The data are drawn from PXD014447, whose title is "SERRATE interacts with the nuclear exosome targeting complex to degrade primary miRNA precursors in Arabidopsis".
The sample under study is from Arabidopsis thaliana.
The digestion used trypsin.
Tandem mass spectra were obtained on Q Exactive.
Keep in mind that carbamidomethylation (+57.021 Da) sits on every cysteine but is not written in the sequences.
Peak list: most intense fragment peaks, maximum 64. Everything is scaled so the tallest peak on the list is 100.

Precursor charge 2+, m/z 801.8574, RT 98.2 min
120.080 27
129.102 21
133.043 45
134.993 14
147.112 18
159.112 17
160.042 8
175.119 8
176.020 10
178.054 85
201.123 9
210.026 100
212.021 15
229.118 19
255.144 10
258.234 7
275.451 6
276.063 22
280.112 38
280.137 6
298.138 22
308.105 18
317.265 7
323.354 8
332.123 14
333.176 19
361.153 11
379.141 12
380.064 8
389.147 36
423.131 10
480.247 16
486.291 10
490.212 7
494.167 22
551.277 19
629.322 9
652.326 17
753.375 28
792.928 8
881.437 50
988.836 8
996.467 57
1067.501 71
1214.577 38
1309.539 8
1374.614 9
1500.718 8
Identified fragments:
147.112	y_1 +K
333.176	y_3 +GE
480.247	y_4 +F
551.277	y_5 +A
652.326	y_6 +T
753.375	y_7 +T
881.437	y_9 +GA
996.467	y_10 +D
1067.501	y_11 +A
1214.577	y_12 +F
1374.614	y_13 +C
229.118	b_2 +ID
389.147	b_3 +C
129.102	y_1-H2O
490.212	y_10-NH3(2+)
1309.539	b_13-H2O
201.123	a_2
361.153	a_3
276.063	int. DC
280.112	int. CF-CO
308.105	int. CF
379.141	int. CFA
423.131	int. DCF
494.167	int. DCFA
120.080	F immonium
133.043	C(cam) immonium
Peptide call: IDCFADGATTAFGEK
Estimated confidence: 99%
Mods: only the fixed ones | Molecular formula: C69H103N17O25S | Theoretical neutral mass: 1601.7032 Da | Cleavages seen: 11 of 14 | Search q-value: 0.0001 | Observed mass: 1601.700 Da | Order not fixed by the main ion series: I1-D2, G7-A8, G13-E14